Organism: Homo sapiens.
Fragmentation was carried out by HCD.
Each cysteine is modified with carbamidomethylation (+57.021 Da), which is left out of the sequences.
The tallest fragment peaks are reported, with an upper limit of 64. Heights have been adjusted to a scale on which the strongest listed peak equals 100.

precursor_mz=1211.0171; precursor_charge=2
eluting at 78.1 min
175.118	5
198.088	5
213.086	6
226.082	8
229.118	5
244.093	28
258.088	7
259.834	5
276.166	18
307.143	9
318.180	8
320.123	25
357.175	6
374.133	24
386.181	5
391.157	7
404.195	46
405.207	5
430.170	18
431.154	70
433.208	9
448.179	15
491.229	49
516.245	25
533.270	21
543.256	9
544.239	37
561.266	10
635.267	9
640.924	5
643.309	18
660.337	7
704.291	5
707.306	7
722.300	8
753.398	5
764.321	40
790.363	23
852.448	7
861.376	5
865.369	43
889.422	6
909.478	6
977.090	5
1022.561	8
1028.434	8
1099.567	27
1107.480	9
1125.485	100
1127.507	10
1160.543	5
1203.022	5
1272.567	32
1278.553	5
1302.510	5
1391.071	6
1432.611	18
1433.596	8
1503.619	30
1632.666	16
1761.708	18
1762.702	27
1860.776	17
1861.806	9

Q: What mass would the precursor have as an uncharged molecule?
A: Mass (neutral) 2420.020 Da, computed as (m/z − 1.00728) × 2.

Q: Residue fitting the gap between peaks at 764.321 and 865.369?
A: Gap of 101.048 observed, consistent with residue mass 101.048 for threonine (T).

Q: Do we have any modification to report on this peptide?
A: Negative.

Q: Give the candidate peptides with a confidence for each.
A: QDFGLVEEACFPYTGTDSPCK [very strong]

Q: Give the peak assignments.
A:
1125.49	y10
431.15	b4-NH3
491.23	y4
404.20	y3
865.37	y8
764.32	y7
544.24	b5-NH3
1272.57	y11
1503.62	y13
244.09	b2
1762.70	y15 isotope
320.12	internal-DFG
374.13	b3-NH3
533.27	a5
1761.71	y15
430.17	b4-H2O
643.31	b6-NH3
1860.78	y16
1632.67	y14
448.18	b4
561.27	b5
433.21	internal-DFGL
543.26	b5-H2O
635.27	internal-PYTGTD
1107.48	y10-H2O
307.14	y2
226.08	b2-H2O
318.18	internal-FGL
1028.43	y9
707.31	y6
660.34	b6
391.16	b3
1278.55	b11-H2O
229.12	internal-VE

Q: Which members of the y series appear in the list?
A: y2, y3, y4, y6, y7, y8, y9, y10, y11, y13, y14, y15 and y16.

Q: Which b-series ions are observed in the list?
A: b2, b3, b4, b5 and b6.

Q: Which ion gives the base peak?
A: m/z: 1125.485 | Ion: y10 | Description: the last 10 residues (PYTGTDSPCK), charge 1+